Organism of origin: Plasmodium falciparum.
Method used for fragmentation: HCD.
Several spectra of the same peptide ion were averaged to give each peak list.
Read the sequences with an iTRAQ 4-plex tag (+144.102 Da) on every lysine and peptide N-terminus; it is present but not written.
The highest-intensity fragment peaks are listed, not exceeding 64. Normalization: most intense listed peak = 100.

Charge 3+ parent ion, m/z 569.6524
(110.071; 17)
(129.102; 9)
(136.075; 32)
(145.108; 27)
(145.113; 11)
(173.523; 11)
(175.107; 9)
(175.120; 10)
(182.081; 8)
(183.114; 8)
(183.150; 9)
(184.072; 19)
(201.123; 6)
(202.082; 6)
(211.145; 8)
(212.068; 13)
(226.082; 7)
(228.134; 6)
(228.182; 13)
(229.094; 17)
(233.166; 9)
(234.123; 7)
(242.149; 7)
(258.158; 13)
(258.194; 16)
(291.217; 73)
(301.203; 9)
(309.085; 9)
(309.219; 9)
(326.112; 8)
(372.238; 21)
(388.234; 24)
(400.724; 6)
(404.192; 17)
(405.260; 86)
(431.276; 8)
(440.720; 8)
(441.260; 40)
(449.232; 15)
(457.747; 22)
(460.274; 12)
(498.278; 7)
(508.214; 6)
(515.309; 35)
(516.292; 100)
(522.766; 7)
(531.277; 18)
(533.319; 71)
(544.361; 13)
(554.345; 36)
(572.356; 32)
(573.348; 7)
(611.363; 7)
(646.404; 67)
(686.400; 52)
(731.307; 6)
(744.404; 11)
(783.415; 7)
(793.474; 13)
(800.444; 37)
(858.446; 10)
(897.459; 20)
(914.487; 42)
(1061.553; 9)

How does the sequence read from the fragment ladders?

The precursor has m/z 569.6524 and charge 3+, which gives a neutral mass of 1705.935 Da.

y series, read from the C-terminus, beginning at water plus a proton (19.018):
y1 291.217: +272.199 = K(+144.10)
y2 405.260: +114.043 = N
y3 533.319: +128.059 = Q
y4 646.404: +113.085 = L/I
y5 793.474: +147.070 = F
How far from the last y ion to MH+? 913.47 = a gap that this step does not resolve

Starting from a proton (1.007), the b series reads from the N-terminus:
b1 258.194: +257.187 = L/I with the terminal +144.10
b2 372.238: +114.044 = N
b4 572.356: +200.118 = a gap, perhaps L/I + S, or T + V
b5 686.400: +114.044 = N
b6 800.444: +114.044 = N
b7 914.487: +114.043 = N
b8 1061.553: +147.066 = F

From these steps alone: LN[200.118 Da]NNNFLQNK. Read L as L or I.

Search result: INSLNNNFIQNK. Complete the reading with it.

The gap of 200.118 is SL, calculated 200.116.
Total: 1705.936 Da calculated, 1705.935 Da from the precursor.

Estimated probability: 0.99
Marked peaks: 145.11 [tag ion] | 183.11 [internal SL-H2O] | 184.07 [internal NS-H2O] | 201.12 [internal SL] | 202.08 [internal NS] | 228.13 [internal LN] | 229.09 [internal NN] | 242.15 [internal IQ] | 258.19 [b1] | 291.22 [y1] | 372.24 [b2] | 388.23 [y2-NH3] | 405.26 [y2] | 431.28 [a3] | 441.26 [b3-H2O] | 515.31 [y3-H2O] | 516.29 [y3-NH3] | 533.32 [y3] | 544.36 [a4] | 554.35 [b4-H2O] | 572.36 [b4] | 646.40 [y4] | 686.40 [b5] | 783.42 [b6-NH3] | 793.47 [y5] | 800.44 [b6] | 897.46 [b7-NH3] | 914.49 [b7] | 1061.55 [b8]